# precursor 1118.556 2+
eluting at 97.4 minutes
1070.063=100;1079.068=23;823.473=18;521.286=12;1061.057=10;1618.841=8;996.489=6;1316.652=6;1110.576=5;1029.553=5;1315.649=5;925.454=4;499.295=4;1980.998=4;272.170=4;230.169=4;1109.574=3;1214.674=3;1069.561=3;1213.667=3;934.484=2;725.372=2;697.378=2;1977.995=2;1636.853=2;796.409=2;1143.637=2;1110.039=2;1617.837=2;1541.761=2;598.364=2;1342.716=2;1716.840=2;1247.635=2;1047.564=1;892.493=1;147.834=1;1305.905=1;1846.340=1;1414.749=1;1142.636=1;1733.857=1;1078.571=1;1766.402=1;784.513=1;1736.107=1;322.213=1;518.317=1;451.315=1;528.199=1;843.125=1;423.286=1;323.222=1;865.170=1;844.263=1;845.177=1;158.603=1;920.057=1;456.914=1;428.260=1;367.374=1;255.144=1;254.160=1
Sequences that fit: {"[+304.2071]-TDGFAEAIHS[+79.9663]PQVAGVPR": "near certain"}
Modifications: a TMTpro tag on the N-terminus and phosphorylation on S10; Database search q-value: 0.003; Observed mass: 2235.097 Da
Fragment ions:
272.170 → y2
428.260 → y4
499.295 → y5
598.364 → y6
823.473 → y8
521.286 → b2
725.372 → b4
796.409 → b5
925.454 → b6
996.489 → b7
1109.574 → b8
254.160 → y2-H2O
255.144 → y2-NH3
892.493 → y9-H3PO4
1029.553 → y10-H3PO4
1142.636 → y11-H3PO4
1213.667 → y12-H3PO4
1342.716 → y13-H3PO4
1617.837 → y16-H3PO4
1315.649 → b10-H3PO4
697.378 → a4
1069.561 → parent-H3PO4 2+
1110.039 → parent-NH3 2+
1214.674 → y12-H3PO4 iso1
1316.652 → b10-H3PO4 iso1

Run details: Sample conditions: fraction: 7. Proteolysis was carried out with trypsin. The technique used to fragment the peptides was HCD.